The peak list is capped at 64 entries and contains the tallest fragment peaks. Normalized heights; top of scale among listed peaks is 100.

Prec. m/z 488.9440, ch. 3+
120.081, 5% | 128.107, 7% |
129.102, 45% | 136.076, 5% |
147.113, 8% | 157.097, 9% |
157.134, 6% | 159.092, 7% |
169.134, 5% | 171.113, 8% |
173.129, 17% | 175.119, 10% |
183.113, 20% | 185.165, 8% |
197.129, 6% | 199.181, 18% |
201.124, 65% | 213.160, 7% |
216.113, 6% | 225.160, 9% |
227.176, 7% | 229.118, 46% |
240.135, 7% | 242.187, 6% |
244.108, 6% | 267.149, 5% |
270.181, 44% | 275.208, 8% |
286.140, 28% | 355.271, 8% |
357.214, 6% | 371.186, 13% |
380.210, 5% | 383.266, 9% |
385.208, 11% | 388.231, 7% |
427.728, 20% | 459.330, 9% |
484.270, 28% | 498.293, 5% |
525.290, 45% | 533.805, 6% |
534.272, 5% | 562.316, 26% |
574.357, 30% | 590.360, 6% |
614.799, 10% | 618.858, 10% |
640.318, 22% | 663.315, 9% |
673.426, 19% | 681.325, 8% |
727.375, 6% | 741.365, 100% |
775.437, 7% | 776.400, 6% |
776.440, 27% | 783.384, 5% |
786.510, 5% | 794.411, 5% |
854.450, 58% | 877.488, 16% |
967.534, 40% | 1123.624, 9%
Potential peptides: {"LDIGVLITDHNVR": "99%"}
Modified residues: none
Theoretical neutral mass: 1463.8096 Da
Matched intensity: 69%
Bond coverage: 10 of 12
Organism: Sulfurospirillum multivorans
Order not fixed by the main ion series: L1-D2, N11-V12
Assignments:
175.12 y1
388.23 y3
525.29 y4
640.32 y5
741.37 y6
371.19 y6(2+)
854.45 y7
427.73 y7(2+)
967.53 y8
484.27 y8(2+)
533.81 y9(2+)
1123.62 y10
562.32 y10(2+)
618.86 y11(2+)
229.12 b2
498.29 b5
201.12 a2
129.10 internal GV-CO
157.10 internal GV
171.11 internal IG
185.17 internal VL-CO
199.18 internal LI-CO
213.16 internal VL
227.18 internal LI
270.18 internal IGV
286.14 internal DIG
383.27 internal IGVL
385.21 internal DIGV
Apparently also in the isolation window: EKFFEIVDALKK (3+), giving y1 147.11, y2 275.21, y4 459.33, y5 574.36, y6 673.43, b5 681.33, y7 786.51, b6 794.41

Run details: Organisms in this study: Sulfurospirillum multivorans and Sulfurospirillum cavolei NBRC 109482. Experimental condition: material: cells; extract: crude extract, short SDS gel cleanup. The peptides result from digestion with trypsin. Acquisition details: instrument Orbitrap Fusion, fragmentation HCD.